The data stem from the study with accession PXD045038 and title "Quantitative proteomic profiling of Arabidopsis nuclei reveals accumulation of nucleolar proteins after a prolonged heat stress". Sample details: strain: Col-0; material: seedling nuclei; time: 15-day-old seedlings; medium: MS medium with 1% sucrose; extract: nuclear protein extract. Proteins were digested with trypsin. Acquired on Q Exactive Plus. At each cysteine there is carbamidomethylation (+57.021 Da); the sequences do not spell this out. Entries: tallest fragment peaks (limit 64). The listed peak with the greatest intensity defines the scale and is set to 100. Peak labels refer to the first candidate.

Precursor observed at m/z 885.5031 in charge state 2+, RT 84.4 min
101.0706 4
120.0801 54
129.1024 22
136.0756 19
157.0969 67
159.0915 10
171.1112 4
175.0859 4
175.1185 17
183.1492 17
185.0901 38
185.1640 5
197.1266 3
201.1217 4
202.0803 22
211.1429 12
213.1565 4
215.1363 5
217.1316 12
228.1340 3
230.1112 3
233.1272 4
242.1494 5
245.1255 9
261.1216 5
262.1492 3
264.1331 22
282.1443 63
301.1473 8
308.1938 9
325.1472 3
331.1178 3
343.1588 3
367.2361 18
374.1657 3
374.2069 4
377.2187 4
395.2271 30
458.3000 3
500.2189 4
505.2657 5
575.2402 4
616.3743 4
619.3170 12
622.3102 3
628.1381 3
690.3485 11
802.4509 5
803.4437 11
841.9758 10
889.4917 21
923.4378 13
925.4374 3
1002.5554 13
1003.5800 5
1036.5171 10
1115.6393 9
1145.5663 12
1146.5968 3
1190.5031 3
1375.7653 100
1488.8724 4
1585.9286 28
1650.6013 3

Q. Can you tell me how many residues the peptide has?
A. 15 residues.

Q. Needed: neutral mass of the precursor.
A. 1768.992 Da, calculated as (m/z − 1.00728) × 2.

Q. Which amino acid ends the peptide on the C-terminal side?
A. Residue: arginine (R).

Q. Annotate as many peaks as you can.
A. 101.07: Imm-Q, 136.08: Imm-Y, 157.10: a2, 159.09: Imm-W, 175.12: y1, 183.15: int(PL-CO), 185.09: b2, 201.12: int(LS), 211.14: int(PL), 233.13: int(PY-CO), 242.15: int(LQ), 245.13: y2-NH3, 261.12: int(PY), 262.15: y2, 264.13: b3-H2O, 282.14: b3, 308.19: int(PPL), 374.21: int(LPY), 377.22: b4-H2O, 395.23: b4, 616.37: y5, 802.45: y6, 841.98: y14++, 889.49: y7, 1002.56: y8, 1115.64: y9, 1375.77: y11, 1488.87: y12, 1585.93: y13

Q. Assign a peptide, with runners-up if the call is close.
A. SPPLPYLLSWLLQSR - firm

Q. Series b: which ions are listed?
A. b2, b3 and b4.

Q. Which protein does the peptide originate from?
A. Translocase of chloroplast 159, chloroplastic (TOC159, O81283), residues 1095 to 1109 (not unique: other genes encoding it, 4).

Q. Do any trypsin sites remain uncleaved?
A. Missed sites: 0.

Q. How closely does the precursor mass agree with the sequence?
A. Calculated m/z: 885.5011; error: +2.3 ppm.